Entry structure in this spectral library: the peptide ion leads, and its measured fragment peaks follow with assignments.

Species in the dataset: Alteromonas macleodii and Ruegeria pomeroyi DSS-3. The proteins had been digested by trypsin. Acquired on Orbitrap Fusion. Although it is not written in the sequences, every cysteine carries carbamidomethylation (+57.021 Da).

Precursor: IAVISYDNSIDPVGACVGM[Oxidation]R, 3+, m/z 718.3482
1319.448 10,
1117.390 10,
1077.485 25 = y10+,
1047.352 17,
1046.362 23,
1013.477 23 = y10-CH4SO+,
962.453 58 = y9+,
936.483 10,
917.312 51,
900.494 10,
898.453 55 = y9-CH4SO+,
865.405 10 = y8+,
830.285 22,
808.436 17,
801.402 17 = y8-CH4SO+,
766.333 77 = y7+,
720.406 61,
715.258 28,
702.329 80,
645.322 8,
638.273 18 = y5+,
616.190 25,
575.831 9,
543.313 10,
536.319 17,
533.263 8,
510.268 24,
492.256 28,
481.731 24 = y9++,
478.241 10 = y4+,
423.234 9,
379.174 10 = y3+,
347.192 8,
304.162 25,
298.138 9,
284.196 61 = b3+,
262.151 70,
254.149 15 = internal PVG,
239.175 10,
233.164 43,
229.117 19,
227.102 10,
223.108 8,
215.139 16,
213.159 29,
213.086 20,
211.144 10,
205.097 10,
201.123 31,
201.087 18,
199.107 17,
197.128 26,
185.164 24,
185.128 100 = b2+,
185.092 9,
183.149 24,
177.102 32,
175.119 52 = y1+,
173.128 11,
171.113 16,
169.133 51,
159.091 9,
157.133 39 = a2+,
156.076 9
How sure: secure

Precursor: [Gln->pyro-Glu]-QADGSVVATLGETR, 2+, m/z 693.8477
1032.550 4,
1031.525 8,
945.537 23 = y9+,
932.461 13,
846.466 83 = y8+,
828.458 7 = y8-H2O+,
818.418 4,
747.398 88 = y7+,
730.374 4 = y7-NH3+,
729.392 6 = y7-H2O+,
703.385 6,
676.362 37 = y6+,
640.291 8 = b7+,
604.328 7,
575.318 16 = y5+,
571.293 4,
541.223 9 = b6+,
523.214 42 = b6-H2O+,
513.227 4 = a6+,
504.242 3,
495.219 22,
491.240 7,
462.230 28 = y4+,
445.203 4 = y4-NH3+,
442.156 29 = b5+,
424.145 100 = b5-H2O+,
414.161 6 = a5+,
406.135 8,
396.149 8,
379.124 4,
378.141 6,
357.177 4,
355.124 34 = b4+,
339.165 7,
300.157 4 = internal LGE,
298.102 19 = b3+,
286.141 4,
276.166 25 = y2+,
270.109 3 = a3+,
262.140 3,
260.088 4 = internal DGS,
259.139 5 = y2-NH3+,
247.075 3,
244.093 3 = internal ADG,
242.076 11 = internal DGS-H2O,
240.134 5,
228.134 3,
219.080 5,
215.139 5 = internal TL,
214.082 3,
201.123 5,
191.085 5,
187.071 6 = internal AD,
186.088 4,
183.112 5,
183.076 18 = b2+,
179.048 4,
175.119 18 = y1+,
171.113 4 = internal VA,
169.097 5,
159.092 6,
159.076 4 = internal AD-CO,
158.093 4 = y1-NH3+,
155.081 7 = a2+
How sure: secure

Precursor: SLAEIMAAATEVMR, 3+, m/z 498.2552
1430.761 15,
848.427 17 = y8+,
777.397 16 = y7+,
706.355 54 = y6+,
635.316 41 = y5+,
534.271 37 = y4+,
405.225 37 = y3+,
401.202 12 = b4+,
314.171 10 = internal LAE,
306.158 12 = y2+,
217.136 15,
201.123 34 = b2+,
201.086 38 = internal AE,
175.118 37 = y1+,
173.128 100 = a2+,
173.116 9,
155.081 10
How sure: secure

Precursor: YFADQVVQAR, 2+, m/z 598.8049
1144.564 5,
1033.535 10 = y9+,
994.442 4,
965.414 9,
957.490 5,
952.448 4,
951.459 23 = b8+,
921.551 8,
901.416 5,
886.471 84 = y8+,
837.414 4,
815.438 39 = y7+,
804.435 12,
766.372 5,
739.419 17,
719.308 8,
700.408 35 = y6+,
683.383 10 = y6-NH3+,
666.255 4,
651.346 4,
626.337 13,
595.270 4,
586.328 4,
572.355 19 = y5+,
567.279 5,
518.308 43,
473.282 29 = y4+,
447.270 39,
442.172 3,
394.050 4,
382.173 3 = b3+,
374.211 16 = y3+,
366.052 8,
357.186 4 = y3-NH3+,
357.034 4,
343.161 3 = internal DQV,
341.146 3,
315.129 6 = internal ADQ,
311.138 34 = b2+,
288.203 14,
283.144 100 = a2+,
274.103 9,
270.109 3,
247.109 5,
246.156 10 = y2+,
244.092 10 = internal DQ,
228.135 4 = internal QV,
226.118 5,
201.123 12,
201.087 4,
197.129 5,
193.097 4,
191.118 5,
187.144 4,
187.072 5 = internal AD,
183.113 5,
175.119 40 = y1+,
174.160 9,
173.128 20,
166.086 34,
161.092 5,
159.092 12,
159.077 7 = internal AD-CO,
158.092 9 = y1-NH3+
How sure: secure

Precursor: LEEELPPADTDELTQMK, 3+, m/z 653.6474
1248.582 14 = y11+,
1206.665 38,
1151.520 12 = y10+,
1135.627 50,
1080.459 16,
990.563 22,
989.555 14,
965.459 12 = y8+,
918.511 41,
878.489 67,
877.489 35,
864.406 19 = y7+,
819.443 100,
777.444 25,
776.443 15,
760.416 11,
758.417 18,
749.402 32,
748.410 52,
711.355 16 = b6+,
706.408 16,
705.401 12,
677.370 54,
673.315 34 = y12++,
664.315 19 = y12-H2O++,
660.348 32,
659.345 30,
620.343 23 = y5+,
614.304 22 = b5+,
597.249 14 = internal PPADTD,
507.258 38 = y4+,
501.218 27 = b4+,
489.242 13 = y4-H2O+,
486.218 13,
389.184 13 = y3-NH3+,
388.144 18,
387.150 52,
381.176 42 = internal PPAD,
372.178 26 = b3+,
316.113 53,
313.150 30,
303.176 12,
295.139 26,
284.122 18 = internal PAD,
278.152 20 = y2+,
272.126 15,
259.091 20,
246.126 17,
243.133 41 = b2+,
241.082 15,
226.118 28,
217.081 17,
215.138 43 = a2+,
212.102 15,
201.123 15,
201.087 32,
197.128 15,
187.071 52,
175.119 55,
173.092 12,
171.113 22,
169.097 36,
159.076 28,
157.097 12
How sure: secure

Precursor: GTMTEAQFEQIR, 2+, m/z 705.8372
1252.600 11 = y10+,
1159.634 4,
1157.651 17,
1121.555 56 = y9+,
1094.470 7,
1044.554 19,
1043.570 11,
1032.540 15,
1020.510 52 = y8+,
936.476 16,
928.476 5,
891.468 100 = y7+,
891.305 5,
874.445 5 = y7-NH3+,
869.465 5,
820.432 51 = y6+,
816.455 6,
803.407 12 = y6-NH3+,
753.302 11,
692.372 61 = y5+,
687.792 14,
686.798 6,
545.305 30 = y4+,
502.194 6 = b5-H2O+,
484.189 4,
416.260 22 = y3+,
394.151 4,
391.163 6 = b4+,
373.153 14 = b4-H2O+,
365.237 11,
364.234 10,
355.142 5,
343.158 6,
341.039 11,
335.160 5,
334.156 4,
332.227 12,
315.040 18,
313.043 29,
311.136 5,
288.202 17 = y2+,
272.172 4,
272.104 22 = b3-H2O+,
251.149 37,
251.120 18,
234.123 6,
233.095 17 = internal TM,
231.097 15 = internal TE,
229.118 10,
229.093 4,
223.155 11,
215.140 4,
215.085 15 = internal TM-H2O,
213.086 10 = internal TE-H2O,
205.099 11 = internal TM-CO,
203.117 25,
203.101 6 = internal TE-CO,
201.124 5,
187.072 5,
185.091 5,
175.119 46 = y1+,
166.061 12,
159.076 13 = b2+,
158.092 6 = y1-NH3+
How sure: secure